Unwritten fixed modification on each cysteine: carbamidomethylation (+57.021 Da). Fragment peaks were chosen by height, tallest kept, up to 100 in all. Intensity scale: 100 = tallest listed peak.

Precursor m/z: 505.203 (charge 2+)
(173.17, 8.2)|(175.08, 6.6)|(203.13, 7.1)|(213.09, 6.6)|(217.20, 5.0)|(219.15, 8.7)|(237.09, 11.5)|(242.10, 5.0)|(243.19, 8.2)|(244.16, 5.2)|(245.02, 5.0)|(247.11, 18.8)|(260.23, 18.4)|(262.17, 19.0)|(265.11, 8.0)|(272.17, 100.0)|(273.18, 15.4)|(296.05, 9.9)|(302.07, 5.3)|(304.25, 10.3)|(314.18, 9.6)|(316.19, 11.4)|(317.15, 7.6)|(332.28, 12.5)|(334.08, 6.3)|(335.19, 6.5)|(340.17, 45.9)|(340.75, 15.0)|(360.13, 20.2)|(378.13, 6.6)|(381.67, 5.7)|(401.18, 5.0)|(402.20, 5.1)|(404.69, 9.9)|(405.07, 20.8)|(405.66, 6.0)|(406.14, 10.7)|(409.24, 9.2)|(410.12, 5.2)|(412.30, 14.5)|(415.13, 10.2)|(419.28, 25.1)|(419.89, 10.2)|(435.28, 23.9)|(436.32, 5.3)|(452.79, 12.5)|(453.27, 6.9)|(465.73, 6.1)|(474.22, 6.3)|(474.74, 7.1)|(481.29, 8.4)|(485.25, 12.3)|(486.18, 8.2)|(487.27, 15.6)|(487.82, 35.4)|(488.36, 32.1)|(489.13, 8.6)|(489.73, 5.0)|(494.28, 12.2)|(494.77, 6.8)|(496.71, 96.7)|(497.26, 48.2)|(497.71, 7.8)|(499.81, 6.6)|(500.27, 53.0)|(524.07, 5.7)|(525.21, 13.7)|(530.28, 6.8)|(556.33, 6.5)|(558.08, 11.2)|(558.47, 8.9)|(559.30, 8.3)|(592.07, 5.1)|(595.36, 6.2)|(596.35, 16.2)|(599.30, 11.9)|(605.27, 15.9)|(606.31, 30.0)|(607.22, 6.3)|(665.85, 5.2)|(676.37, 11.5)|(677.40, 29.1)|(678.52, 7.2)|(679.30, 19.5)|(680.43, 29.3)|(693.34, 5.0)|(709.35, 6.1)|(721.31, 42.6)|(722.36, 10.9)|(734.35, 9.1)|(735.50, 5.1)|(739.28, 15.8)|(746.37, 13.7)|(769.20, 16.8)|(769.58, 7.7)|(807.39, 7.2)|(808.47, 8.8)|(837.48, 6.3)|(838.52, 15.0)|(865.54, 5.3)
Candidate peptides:
- DSMAWDER (90%)
Mods: none
Share of listed intensity explained: 8%
Residues whose order the peaks leave open: D1-S2, E7-R8
Marked peaks: 304.25 is y_2+; 419.28 is y_3+; 605.27 is y_4+; 676.37 is y_5+; 203.13 is b_2+; 334.08 is b_3+; 405.07 is b_4+; 401.18 is y_3-H2O+; 402.20 is y_3-NH3+; 316.19 is b_3-H2O+

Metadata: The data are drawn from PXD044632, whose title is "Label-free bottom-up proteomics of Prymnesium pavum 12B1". Taxon: Prymnesium parvum. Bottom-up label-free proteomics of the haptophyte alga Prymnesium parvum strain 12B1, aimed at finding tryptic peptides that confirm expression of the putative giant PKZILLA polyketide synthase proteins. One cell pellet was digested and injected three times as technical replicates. The sample: strain: 12B1; material: lyophilized cell pellet; extract: tryptic peptides (urea/SDS lysate). Cleaved with trypsin. Data were collected with CID fragmentation on Orbitrap Fusion. Fragments were measured at unit resolution, so match them within 0.5 m/z.